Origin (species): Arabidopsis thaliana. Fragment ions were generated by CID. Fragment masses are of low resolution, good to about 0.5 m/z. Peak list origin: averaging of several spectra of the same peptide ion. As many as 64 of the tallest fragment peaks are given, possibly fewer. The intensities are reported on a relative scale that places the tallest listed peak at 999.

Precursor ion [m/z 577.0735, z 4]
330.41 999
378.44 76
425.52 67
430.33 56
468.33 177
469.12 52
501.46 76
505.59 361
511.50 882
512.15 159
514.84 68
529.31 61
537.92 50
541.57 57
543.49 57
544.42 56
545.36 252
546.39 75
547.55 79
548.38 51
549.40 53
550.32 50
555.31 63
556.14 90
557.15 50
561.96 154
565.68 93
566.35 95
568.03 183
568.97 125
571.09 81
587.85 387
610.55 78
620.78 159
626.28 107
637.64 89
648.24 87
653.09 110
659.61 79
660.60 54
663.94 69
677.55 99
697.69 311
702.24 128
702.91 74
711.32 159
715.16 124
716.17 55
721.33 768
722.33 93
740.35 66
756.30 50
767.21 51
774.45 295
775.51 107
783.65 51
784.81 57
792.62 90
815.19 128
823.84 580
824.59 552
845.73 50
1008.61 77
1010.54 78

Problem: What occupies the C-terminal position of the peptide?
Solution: Arginine, symbol R.

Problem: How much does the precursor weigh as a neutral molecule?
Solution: With 1.00728 as the proton mass, (m/z − 1.00728) × 4 = 2304.265 Da.

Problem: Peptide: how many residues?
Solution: 17 residues in total.

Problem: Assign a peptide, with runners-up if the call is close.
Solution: [iTRAQ4plex]-ATLDNDEEK[iTRAQ4plex]VGADIVK[iTRAQ4plex]R (very strong, 99%)

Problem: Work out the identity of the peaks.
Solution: 845.73 (y6), 501.46 (y8(2+)), 637.64 (y9(2+)), 511.50 (y11(3+)), 587.85 (y13(3+)), 626.28 (y14(3+)), 697.69 (y16(3+)), 545.36 (b4), 653.09 (b9(2+)), 711.32 (b16(3+)), 330.41 (y4(2+) or b5(2+)), 702.24 (y10(2+) or b10(2+)), 774.45 (y5 or b6), 815.19 (b13-18(2+) or y12-18(2+)), 823.84 (b13(2+) or y12(2+))